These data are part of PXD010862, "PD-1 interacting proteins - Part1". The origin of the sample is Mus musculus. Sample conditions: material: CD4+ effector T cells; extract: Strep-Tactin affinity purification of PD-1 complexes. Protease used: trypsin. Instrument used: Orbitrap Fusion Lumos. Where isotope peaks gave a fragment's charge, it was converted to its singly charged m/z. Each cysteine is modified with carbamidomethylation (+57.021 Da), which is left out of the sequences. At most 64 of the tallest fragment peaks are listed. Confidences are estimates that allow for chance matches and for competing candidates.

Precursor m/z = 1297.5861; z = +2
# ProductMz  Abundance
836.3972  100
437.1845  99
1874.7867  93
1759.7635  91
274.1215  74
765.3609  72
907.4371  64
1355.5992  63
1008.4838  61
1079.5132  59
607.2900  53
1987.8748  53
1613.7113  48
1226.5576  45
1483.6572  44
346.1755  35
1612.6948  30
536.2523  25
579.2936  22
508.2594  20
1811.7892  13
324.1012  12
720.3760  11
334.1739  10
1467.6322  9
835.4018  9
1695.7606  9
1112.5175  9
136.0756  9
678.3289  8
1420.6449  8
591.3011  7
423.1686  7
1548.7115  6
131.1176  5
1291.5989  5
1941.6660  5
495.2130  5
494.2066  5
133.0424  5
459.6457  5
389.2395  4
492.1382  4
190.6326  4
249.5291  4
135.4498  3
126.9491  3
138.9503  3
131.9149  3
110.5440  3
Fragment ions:
389.2395 → y3 +LEK
591.3011 → y5 +S(+27.99)S
678.3289 → y6 +S
765.3609 → y7 +S
836.3972 → y8 +A
907.4371 → y9 +A
1008.4838 → y10 +T
1079.5132 → y11 +A
1226.5576 → y12 +M(+15.99)
1355.5992 → y13 +E
1483.6572 → y14 +Q
1612.6948 → y15 +E
1759.7635 → y16 +F
1874.7867 → y17 +D
1987.8748 → y18 +L
274.1215 → b2 +LC
437.1845 → b3 +Y
536.2523 → b4 +V
607.2900 → b5 +A
720.3760 → b6 +L
835.4018 → b7 +D
1291.5989 → y13-CH4SO
1695.7606 → y16-CH4SO
1811.7892 → b16-H2O
508.2594 → a4
579.2936 → a5
324.1012 → int. CY
334.1739 → int. YVA
423.1686 → int. CYV
494.2066 → int. CYVA
133.0424 → imm(C(cam))
136.0756 → imm(Y)
1613.7113 → y15 isotope
Call: LCYVALDFEQEM(+15.99)ATAASSS(+27.99)SLEK
How sure: low, 40%
Other contenders: LCYVALDFEQEM(+15.99)ATAASSSS(+27.99)LEK - low, 40%; LCYVALDFEQEM(+15.99)ATAASS(+27.99)SSLEK - very low, 5%
Precursor neutral mass: 2593.158 Da